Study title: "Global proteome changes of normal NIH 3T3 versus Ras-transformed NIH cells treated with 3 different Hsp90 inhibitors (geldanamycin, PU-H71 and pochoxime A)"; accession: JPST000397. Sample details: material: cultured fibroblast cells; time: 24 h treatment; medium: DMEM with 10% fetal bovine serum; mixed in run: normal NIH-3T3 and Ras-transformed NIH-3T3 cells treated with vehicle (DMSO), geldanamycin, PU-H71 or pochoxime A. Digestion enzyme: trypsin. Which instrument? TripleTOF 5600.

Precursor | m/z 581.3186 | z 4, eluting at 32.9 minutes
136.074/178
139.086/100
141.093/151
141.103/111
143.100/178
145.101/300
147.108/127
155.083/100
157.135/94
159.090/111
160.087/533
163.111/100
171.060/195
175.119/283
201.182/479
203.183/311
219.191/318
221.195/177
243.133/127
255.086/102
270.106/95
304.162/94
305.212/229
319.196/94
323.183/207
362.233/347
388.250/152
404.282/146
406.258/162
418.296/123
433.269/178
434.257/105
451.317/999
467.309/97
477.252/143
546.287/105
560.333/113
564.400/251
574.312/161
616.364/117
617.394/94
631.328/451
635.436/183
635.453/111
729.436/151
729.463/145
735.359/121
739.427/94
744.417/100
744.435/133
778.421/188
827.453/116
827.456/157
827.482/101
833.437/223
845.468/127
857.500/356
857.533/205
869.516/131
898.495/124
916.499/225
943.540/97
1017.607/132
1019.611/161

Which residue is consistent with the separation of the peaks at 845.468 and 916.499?
The difference is 71.031, which corresponds to alanine (A), residue mass 71.037.

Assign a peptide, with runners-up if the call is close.
[iTRAQ8plex]-GPDGLTALEATDNQAIK[iTRAQ8plex]
Confidence: 99%
Lower-ranked matches: none in contention

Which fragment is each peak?
m/z 451.32: y1
m/z 631.33: b4
m/z 362.23: b1
m/z 564.40: y2
m/z 305.21: tag ion
m/z 916.50: b7
m/z 635.44: y3
m/z 574.31: b3
m/z 827.46: b6-H2O
m/z 845.47: b6
m/z 898.50: b7-H2O
m/z 744.42: b5
m/z 270.11: internal PDG

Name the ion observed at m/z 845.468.
The signal at m/z 845.468 is annotated b6: the first 6 residues (GPDGLT), charge 1+.

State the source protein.
Myotrophin (Mtpn, P62774), residues 98 to 114.

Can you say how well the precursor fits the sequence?
The calculated m/z equals 581.3245; accordingly, the error equals -10.1 ppm.

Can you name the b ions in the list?
b1, b3, b4, b5, b6 and b7.